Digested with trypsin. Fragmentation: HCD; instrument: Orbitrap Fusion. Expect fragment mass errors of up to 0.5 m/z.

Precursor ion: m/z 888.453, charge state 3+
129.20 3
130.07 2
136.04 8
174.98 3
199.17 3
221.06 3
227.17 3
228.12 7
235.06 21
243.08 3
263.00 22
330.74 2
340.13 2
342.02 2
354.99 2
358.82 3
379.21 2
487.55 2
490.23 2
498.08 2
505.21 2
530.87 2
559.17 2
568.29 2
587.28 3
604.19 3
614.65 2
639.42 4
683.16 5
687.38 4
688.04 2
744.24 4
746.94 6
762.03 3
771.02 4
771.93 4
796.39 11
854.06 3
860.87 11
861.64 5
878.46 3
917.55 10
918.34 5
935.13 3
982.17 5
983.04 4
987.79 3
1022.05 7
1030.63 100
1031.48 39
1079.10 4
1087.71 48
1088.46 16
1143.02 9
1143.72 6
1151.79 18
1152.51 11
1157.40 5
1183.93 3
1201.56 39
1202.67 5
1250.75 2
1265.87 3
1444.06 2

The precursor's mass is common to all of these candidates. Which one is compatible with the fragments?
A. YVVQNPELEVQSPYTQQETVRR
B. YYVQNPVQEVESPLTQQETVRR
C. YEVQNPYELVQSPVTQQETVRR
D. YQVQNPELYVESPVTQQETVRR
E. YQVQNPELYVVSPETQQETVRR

A: YVVQNPELEVQSPYTQQETVRR.

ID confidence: 99%
Labelled peaks: 174.98 [y1]; 330.74 [y5++]; 639.42 [y10++]; 746.94 [y12++]; 796.39 [y13++]; 860.87 [y14++]; 917.55 [y15++]; 982.17 [y16++]; 1030.63 [y17++]; 1087.71 [y18++]; 1151.79 [y19++]; 1201.56 [y20++]; 263.00 [b2]; 490.23 [b4]; 604.19 [b5]; 587.28 [b5-NH3]; 235.06 [a2]; 1143.02 [y19-NH3++ or y19-H2O++]; 136.04 [immonium Y]